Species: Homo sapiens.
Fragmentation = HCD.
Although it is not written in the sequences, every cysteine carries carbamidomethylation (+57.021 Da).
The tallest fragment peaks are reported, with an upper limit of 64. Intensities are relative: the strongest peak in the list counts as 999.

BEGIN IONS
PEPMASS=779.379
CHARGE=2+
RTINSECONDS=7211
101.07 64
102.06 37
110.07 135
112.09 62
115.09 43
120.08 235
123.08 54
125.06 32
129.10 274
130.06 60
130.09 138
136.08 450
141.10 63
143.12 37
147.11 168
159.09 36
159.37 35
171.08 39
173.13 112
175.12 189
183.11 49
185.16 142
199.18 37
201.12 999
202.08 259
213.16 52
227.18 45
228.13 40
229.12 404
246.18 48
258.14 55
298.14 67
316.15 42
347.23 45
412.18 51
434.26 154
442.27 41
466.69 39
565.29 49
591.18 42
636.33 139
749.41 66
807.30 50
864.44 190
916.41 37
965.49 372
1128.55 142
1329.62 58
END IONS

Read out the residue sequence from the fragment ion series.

At charge 2+, a precursor m/z of 779.379 gives a neutral mass of 1556.743 Da.

y ladder, read from the C-terminal end, beginning with water plus a proton (19.018):
y1 147.11: +128.09 = K
y2 246.18: +99.07 = V
y3 347.23: +101.05 = T
y4 434.26: +87.03 = S
y5 565.29: +131.03 = M
y6 636.33: +71.04 = A
y7 749.41: +113.08 = L/I
y8 864.44: +115.03 = D
y9 965.49: +101.05 = T
y10 1128.55: +163.06 = Y
y12 1329.62: +201.07 = a gap (could be N + S, in either order)
From the final y ion to the whole peptide (MH+): 228.13 = a gap (could be D + L/I, or E + V, in either order)

Take a proton (1.007) as the start and read the b series from the N-terminus:
b2 229.12: +228.11 = a gap (could be D + L/I, or E + V, or M + P, in either order)
b3 316.15: +87.03 = S

From b 316.15, y 1128.55 and the neutral mass: 114.06 = N

These singly charged ions give only part of the sequence: <228.11>SNYTDLAMSTVK. L stands for leucine or isoleucine, which have the same mass.

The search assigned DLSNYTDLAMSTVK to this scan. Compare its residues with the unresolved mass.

228.11: DL, 228.111 by calculation
Its calculated mass is 1556.739 Da, and the precursor gives 1556.743.

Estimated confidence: 99%
What each peak is:
mz,ion
201.12,a2
136.08,immonium Y
229.12,b2
965.49,y9
129.10,y1-H2O
202.08,int SN
864.44,y8
147.11,y1
434.26,y4
1128.55,y10
636.33,y6
130.09,y1-NH3
298.14,b3-H2O
749.41,y7
1329.62,y12
412.18,b4-H2O
565.29,y5
246.18,y2
347.23,y3
316.15,b3